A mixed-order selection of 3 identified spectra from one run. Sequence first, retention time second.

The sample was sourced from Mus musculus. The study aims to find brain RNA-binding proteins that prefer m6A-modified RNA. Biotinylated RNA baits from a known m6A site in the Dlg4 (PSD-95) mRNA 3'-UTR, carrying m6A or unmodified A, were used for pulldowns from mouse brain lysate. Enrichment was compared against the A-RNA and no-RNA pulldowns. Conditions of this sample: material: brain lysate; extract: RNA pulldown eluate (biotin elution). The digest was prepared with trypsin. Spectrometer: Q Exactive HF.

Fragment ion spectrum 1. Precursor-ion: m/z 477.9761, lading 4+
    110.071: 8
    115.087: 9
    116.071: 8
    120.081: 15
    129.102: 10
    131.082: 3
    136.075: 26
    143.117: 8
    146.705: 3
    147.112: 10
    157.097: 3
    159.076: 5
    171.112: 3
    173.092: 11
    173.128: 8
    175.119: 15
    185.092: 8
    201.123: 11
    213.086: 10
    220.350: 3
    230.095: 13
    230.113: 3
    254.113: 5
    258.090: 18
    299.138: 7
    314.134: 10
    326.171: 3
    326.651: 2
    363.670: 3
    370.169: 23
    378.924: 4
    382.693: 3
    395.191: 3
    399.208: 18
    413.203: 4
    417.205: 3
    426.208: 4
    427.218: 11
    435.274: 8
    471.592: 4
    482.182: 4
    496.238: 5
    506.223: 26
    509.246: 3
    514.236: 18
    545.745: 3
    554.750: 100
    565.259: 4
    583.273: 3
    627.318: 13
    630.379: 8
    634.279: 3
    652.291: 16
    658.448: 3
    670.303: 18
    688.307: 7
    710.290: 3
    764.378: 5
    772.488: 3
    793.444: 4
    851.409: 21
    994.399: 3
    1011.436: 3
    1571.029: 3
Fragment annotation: 110.07 (Imm-H) | 171.11 (a2) | 173.13 (internal-LS-28) | 175.12 (y1) | 185.09 (internal-PN[+0.9840]-28) | 201.12 (internal-LS) | 213.09 (internal-PN[+0.9840]) | 230.10 (internal-PC[+57.0215]-28) | 258.09 (internal-PC[+57.0215]) | 314.13 (b3) | 326.17 (internal-PN[+0.9840]L) | 370.17 (y9(3+)) | 382.69 (y6(2+)) | 399.21 (y3) | 413.20 (internal-PN[+0.9840]LS) | 417.21 (y7-18(2+)) | 426.21 (y7(2+)) | 427.22 (b4) | 482.18 (internal-PC[+57.0215]SH) | 496.24 (b5-18) | 506.22 (y8(2+)) | 514.24 (y4) | 545.75 (y9-18(2+)) | 554.75 (y9(2+)) | 583.27 (b6-18) | 627.32 (y5) | 670.30 (b7-18) | 688.31 (b7) | 710.29 (internal-PC[+57.0215]SHLD) | 764.38 (y6) | 851.41 (y7) | 1011.44 (y8)
Rank 1: TPN[+0.9840]LSSSLPC[+57.0215]SHLDSHR [strong]
RT (min): 45.7

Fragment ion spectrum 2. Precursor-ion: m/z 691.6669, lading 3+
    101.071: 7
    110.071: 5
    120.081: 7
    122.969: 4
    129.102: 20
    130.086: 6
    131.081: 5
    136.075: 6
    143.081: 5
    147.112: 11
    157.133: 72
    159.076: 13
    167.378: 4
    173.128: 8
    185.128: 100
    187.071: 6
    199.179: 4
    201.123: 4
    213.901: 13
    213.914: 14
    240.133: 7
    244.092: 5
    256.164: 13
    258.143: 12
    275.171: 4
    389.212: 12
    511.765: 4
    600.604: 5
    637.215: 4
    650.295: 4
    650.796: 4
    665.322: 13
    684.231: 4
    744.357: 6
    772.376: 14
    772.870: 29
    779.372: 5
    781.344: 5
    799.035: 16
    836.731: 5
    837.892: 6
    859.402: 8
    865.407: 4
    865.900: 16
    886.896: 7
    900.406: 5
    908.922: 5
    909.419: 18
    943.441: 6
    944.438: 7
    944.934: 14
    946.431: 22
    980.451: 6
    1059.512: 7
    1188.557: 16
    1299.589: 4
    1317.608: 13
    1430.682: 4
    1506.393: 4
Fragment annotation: 101.07 (Imm-Q) | 110.07 (Imm-H) | 120.08 (Imm-F) | 129.10 (y1-18) | 130.09 (y1-17) | 131.08 (internal-AS-28) | 143.08 (internal-AA) | 147.11 (y1) | 157.13 (a2) | 159.08 (internal-AS) | 173.13 (internal-LS-28) | 185.13 (b2) | 187.07 (internal-GE) | 201.12 (internal-LS) | 244.09 (internal-EN) | 256.16 (b3) | 258.14 (y2-17) | 275.17 (y2) | 389.21 (y3) | 650.30 (y11-18(2+)) | 650.80 (y11-17(2+)) | 665.32 (y5) | 744.36 (y13(2+)) | 772.87 (y14(2+)) | 859.40 (y7) | 865.90 (y16(2+)) | 900.41 (y17-18(2+)) | 909.42 (y17(2+)) | 944.93 (y18(2+)) | 946.43 (y8) | 980.45 (y19(2+)) | 1059.51 (y9) | 1188.56 (y10) | 1299.59 (y11-18) | 1317.61 (y11) | 1430.68 (y12)
Rank 1: LAASGEGGLQ[+0.9840]ELSGHFENQK [very strong]
RT (min): 57.9

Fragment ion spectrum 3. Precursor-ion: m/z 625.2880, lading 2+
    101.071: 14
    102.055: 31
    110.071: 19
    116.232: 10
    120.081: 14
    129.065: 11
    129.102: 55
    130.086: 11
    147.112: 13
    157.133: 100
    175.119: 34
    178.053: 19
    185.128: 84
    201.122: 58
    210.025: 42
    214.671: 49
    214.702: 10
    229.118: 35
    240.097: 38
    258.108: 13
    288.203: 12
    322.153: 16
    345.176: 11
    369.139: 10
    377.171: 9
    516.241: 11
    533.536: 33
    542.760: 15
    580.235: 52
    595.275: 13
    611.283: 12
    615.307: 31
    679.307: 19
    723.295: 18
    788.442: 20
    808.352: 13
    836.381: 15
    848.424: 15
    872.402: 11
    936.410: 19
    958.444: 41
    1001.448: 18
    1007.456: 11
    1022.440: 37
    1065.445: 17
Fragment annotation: 101.07 (Imm-Q) | 102.06 (Imm-E) | 157.13 (a2) | 175.12 (y1) | 185.13 (b2) | 322.15 (y2) | 516.24 (y4-64) | 580.24 (y4) | 615.31 (y5-64) | 679.31 (y5) | 808.35 (y6) | 936.41 (y7) | 1001.45 (y8-64) | 1065.45 (y8)
Rank 1: ALEQQ[+0.9840]VEEM[+15.9949]R [very strong]
RT (min): 32.8